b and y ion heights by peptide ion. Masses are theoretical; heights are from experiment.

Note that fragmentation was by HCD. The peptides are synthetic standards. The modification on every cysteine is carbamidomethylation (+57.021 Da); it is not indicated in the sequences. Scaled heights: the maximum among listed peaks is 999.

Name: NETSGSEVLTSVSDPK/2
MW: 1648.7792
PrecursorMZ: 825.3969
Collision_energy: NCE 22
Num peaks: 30
147.11 42 y1
244.09 999 b2
244.17 833 y2
345.14 375 b3
359.19 222 y3
432.17 153 b4
446.22 333 y4
489.19 69 b5
545.29 139 y5
576.23 125 b6
609.81 14 y12^2
632.33 416 y6
653.33 14 y13^2
703.85 597 y14^2
705.27 166 b7
733.37 791 y7
768.38 97 y15^2
804.34 305 b8
846.46 736 y8
917.42 208 b9
945.53 444 y9
1018.47 139 b10
1074.57 291 y10
1105.50 28 b11
1161.60 250 y11
1204.57 42 b12
1218.62 486 y12
1291.60 69 b13
1305.65 611 y13
1406.70 749 y14

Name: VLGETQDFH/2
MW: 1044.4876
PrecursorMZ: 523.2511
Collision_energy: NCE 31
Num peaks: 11
156.08 240 y1
213.16 240 b2
270.18 50 b3
303.15 250 y2
418.17 150 y3
473.72 50 y8^2
546.23 50 y4
647.28 230 y5
776.32 60 y6
833.34 999 y7
946.43 200 y8

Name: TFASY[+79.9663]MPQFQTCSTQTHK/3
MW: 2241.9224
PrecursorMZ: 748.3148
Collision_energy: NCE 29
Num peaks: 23
147.11 40 y1
249.12 819 b2
284.17 100 y2
320.16 210 b3
385.22 80 y3
407.19 30 b4
481.72 60 y8^2
513.28 50 y4
614.33 80 y5
619.29 70 y10^2
650.22 60 b5
701.36 200 y6
731.84 999 y12^2
781.26 120 b6
797.36 300 y13^2
861.39 300 y7
918.88 90 y14^2
962.44 759 y8
997.91 450 y16^2
1006.37 60 b8
1090.49 250 y9
1237.56 270 y10
1462.67 290 y12

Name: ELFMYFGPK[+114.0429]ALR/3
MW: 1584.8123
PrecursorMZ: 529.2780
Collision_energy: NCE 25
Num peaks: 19
175.12 50 y1
243.13 120 b2
288.20 50 y2
301.19 10 y4^2
349.72 350 y5^2
359.24 100 y3
378.23 579 y6^2
390.20 30 b3
451.76 589 y7^2
533.30 999 y8^2
598.82 569 y9^2
601.38 30 y4
672.35 500 y10^2
684.31 20 b5
698.43 150 y5
728.89 30 y11^2
755.45 440 y6
902.52 210 y7
1065.58 90 y8

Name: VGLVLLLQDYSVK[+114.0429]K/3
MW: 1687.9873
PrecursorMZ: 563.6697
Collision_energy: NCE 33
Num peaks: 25
147.11 190 y1
157.10 160 b2
270.18 879 b3
369.25 210 b4
369.71 40 y5^2
389.25 699 y2
482.33 430 b5
488.32 250 y3
491.25 90 y7^2
547.80 180 y8^2
575.35 789 y4
595.42 420 b6
604.34 110 y9^2
660.88 110 y10^2
708.50 70 b7
710.41 50 y11^2
738.41 529 y5
766.96 20 y12^2
795.47 40 y13^2
853.44 999 y6
951.59 60 b9
981.50 629 y7
1094.58 470 y8
1207.67 190 y9
1320.75 90 y10

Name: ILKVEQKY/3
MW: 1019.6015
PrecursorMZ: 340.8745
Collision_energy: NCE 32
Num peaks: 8
182.08 662 y1
310.18 999 y2
397.72 457 y6^2
438.23 301 y3
454.27 108 y7^2
567.28 313 y4
666.35 795 y5
794.44 289 y6

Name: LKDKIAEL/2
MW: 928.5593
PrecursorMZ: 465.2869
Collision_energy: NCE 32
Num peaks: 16
132.10 599 y1
242.19 190 b2
261.14 70 y2
332.18 40 y3
335.22 30 b6^2
357.21 430 b3
399.74 200 b7^2
408.74 649 y7^2
445.27 40 y4
485.31 210 b4
573.36 120 y5
598.39 110 b5
669.43 170 b6
688.39 999 y6
798.47 390 b7
816.48 619 y7

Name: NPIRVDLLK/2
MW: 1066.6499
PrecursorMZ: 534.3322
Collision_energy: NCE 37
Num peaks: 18
147.11 539 y1
212.10 20 b2
260.20 160 y2
325.19 30 b3
348.20 110 b6^2
373.28 100 y3
404.74 30 b7^2
477.31 150 y8^2
481.29 60 b4
488.31 20 y4
580.36 20 b5
587.38 10 y5
695.38 999 b6
743.48 50 y6
808.47 599 b7
856.56 50 y7
921.55 230 b8
953.61 40 y8

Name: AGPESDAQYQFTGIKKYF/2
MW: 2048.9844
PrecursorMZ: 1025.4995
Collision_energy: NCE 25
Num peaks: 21
226.12 147 b3
355.16 294 b4
457.24 500 y3
557.22 382 b6
585.34 529 y4
628.26 206 b7
755.45 206 y6
756.32 206 b8
797.38 176 b15^2
848.42 264 y14^2
856.49 176 y7
861.43 500 b16^2
919.38 235 b9
942.96 999 b17^2
961.47 764 y16^2
989.98 235 y17^2
1003.56 206 y8
1047.44 206 b10
1294.68 353 y10
1465.66 264 b14
1493.78 176 y12

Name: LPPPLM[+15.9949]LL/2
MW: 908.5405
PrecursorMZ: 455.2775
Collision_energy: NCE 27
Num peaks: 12
132.10 340 y1
211.14 240 b2
245.19 400 y2
308.20 40 b3
392.22 60 y3
405.25 100 b4
518.33 420 b5
602.36 60 y5
665.37 999 b6
699.41 470 y6
778.45 549 b7
796.46 30 y7

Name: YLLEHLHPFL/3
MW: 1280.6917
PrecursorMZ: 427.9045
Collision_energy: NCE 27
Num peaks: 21
132.10 440 y1
277.15 370 b2
279.17 320 y2
328.67 30 b5^2
376.22 939 y3
382.22 200 y6^2
390.24 20 b3
446.74 200 y7^2
453.75 370 b7^2
502.27 100 b8^2
503.28 999 y8^2
513.28 110 y4
559.82 899 y9^2
575.81 70 b9^2
626.37 100 y5
656.34 80 b5
763.42 240 y6
769.42 140 b6
892.47 250 y7
906.48 260 b7
1005.55 40 y8

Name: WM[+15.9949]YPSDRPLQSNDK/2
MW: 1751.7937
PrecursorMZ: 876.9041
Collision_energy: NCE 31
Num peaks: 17
147.11 180 y1
262.14 130 y2
334.12 839 b2
376.18 50 y3
463.21 260 y4
497.19 180 b3
591.27 60 y5
628.82 360 y11^2
710.35 549 y12^2
783.86 170 y13^2
801.41 140 y7
952.40 50 b7
957.51 290 y8
1159.57 130 y10
1256.62 999 y11
1290.59 50 b10
1419.69 480 y12